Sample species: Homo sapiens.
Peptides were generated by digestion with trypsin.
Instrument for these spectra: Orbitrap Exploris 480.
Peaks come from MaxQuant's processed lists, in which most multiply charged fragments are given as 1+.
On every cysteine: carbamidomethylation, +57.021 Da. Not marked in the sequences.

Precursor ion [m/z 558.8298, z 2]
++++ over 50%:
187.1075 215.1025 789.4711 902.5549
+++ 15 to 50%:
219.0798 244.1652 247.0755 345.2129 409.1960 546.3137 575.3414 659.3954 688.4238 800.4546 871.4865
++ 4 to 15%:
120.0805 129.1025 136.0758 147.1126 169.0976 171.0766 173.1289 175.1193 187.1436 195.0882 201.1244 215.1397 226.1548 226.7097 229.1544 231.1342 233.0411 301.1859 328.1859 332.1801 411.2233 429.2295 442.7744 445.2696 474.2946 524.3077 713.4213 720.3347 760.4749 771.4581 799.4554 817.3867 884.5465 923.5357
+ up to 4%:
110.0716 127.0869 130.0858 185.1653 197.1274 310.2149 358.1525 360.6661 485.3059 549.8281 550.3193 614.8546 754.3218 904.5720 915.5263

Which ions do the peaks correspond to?
y1+ +R (175.12) | y5+ (688.42) | y6+ +T (789.47) | y7+ +I (902.55) | b2+ +VD (215.10) | b3+ +I (328.19) | b4+ +T (429.23) | y6-H2O+ (771.46) | y7-H2O+ (884.55) | y7-H2O++ (442.77) | b4-H2O+ (411.22) | a2+ (187.11) | precursor-H2O++ (549.83) | precursor-NH3++ (550.32) | int. IT-CO (187.14) | int. IT-H2O (197.13) | int. IT (215.14) | F immonium (120.08)

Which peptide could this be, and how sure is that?
VDITFIPRR
Match confidence: probable, 90%

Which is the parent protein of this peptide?
Ankyrin repeat and EF-hand domain-containing protein 1 (ANKEF1, Q9NU02), residues 716 to 724.

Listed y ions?
y1, y5, y6 and y7.